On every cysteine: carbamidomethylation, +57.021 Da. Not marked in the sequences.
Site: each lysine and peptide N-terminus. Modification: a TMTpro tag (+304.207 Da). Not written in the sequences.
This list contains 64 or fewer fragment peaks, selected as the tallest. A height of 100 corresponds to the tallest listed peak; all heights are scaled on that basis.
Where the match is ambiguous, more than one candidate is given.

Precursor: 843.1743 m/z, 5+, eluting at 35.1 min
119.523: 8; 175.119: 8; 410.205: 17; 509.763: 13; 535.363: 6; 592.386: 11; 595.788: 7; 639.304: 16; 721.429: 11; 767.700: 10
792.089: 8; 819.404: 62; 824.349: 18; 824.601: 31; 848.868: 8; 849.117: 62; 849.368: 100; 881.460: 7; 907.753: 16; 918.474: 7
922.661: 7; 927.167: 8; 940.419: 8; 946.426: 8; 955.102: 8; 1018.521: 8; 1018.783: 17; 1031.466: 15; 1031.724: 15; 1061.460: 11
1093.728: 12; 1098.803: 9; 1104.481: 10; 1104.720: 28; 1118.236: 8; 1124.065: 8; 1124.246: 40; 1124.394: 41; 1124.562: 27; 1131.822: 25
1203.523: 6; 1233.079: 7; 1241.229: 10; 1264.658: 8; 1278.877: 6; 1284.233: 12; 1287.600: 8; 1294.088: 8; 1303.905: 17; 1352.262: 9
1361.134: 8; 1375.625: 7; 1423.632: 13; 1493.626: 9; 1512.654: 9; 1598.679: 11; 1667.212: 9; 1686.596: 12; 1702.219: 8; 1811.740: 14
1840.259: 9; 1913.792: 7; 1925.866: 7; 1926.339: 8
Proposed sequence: GRGECHDGSCVCKDGYAGEDCGEEVPTIEGM[Oxidation]R, 99%
Formula: C156[13C]14H269N47[15N]4O63S5 | Explained intensity: 34% | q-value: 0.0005 | Measured neutral mass: 4210.835 Da
Ion assignments: 175.119 y1; 410.205 y7²⁺; 509.763 c6²⁺; 535.363 c2; 592.386 c3; 595.788 c8²⁺; 639.304 c9²⁺; 721.429 c4; 767.700 c15³⁺; 819.404 y7; 848.868 c12²⁺; 881.460 c5; 907.753 c19³⁺; 918.474 y8; 940.419 b20³⁺; 1018.521 c6; 1061.460 c23³⁺; 1098.803 b24³⁺; 1104.481 c24³⁺; 1131.822 b25³⁺; 1203.523 c27³⁺; 1241.229 c28³⁺; 1278.877 z31³⁺; 1352.262 c31³⁺; 1361.134 c19²⁺; 1493.626 z13+H; 1913.792 z17+H; 1925.866 c29²⁺

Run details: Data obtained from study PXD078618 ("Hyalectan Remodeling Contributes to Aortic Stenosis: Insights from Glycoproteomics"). The specimen is from Homo sapiens. The sample: material: aortic valve leaflet; extract: guanidine HCl extract, glycopeptide enriched (HILIC-Z); multiplexed groups: control valve, noncalcified and calcified regions of diseased valve, pooled reference. Enzyme: trypsin. Instrument: Orbitrap Ascend; fragmentation: EThcD.